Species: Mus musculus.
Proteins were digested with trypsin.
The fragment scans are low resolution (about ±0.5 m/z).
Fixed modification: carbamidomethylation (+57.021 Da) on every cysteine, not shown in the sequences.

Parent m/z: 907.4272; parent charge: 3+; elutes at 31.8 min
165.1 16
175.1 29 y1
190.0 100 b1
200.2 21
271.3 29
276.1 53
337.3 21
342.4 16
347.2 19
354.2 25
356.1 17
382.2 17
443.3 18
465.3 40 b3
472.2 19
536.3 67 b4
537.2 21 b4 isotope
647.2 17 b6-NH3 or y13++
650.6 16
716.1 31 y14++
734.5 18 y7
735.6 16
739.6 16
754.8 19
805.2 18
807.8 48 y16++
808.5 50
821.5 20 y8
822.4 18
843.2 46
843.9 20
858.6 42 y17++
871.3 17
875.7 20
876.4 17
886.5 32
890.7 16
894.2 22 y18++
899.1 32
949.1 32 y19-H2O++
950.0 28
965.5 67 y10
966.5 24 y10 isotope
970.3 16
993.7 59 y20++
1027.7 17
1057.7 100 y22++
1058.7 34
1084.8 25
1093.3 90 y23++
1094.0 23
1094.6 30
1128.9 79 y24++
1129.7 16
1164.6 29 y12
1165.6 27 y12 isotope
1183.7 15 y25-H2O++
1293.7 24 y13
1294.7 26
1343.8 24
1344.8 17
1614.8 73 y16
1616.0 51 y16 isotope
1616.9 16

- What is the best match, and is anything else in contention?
  (+42.01)-M(+15.99)FQAAGAAQATPSHEAKGSSGSSTVQR
Estimated confidence: 0.99

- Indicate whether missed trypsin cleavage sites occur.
  1 missed: after K17.

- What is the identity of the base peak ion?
  m/z 190.0 represents b1, namely the first residue (M), charge 1+.

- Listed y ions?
  y1, y7, y8, y10, y12, y13, y14, y16, y17, y18, y20, y22, y23 and y24.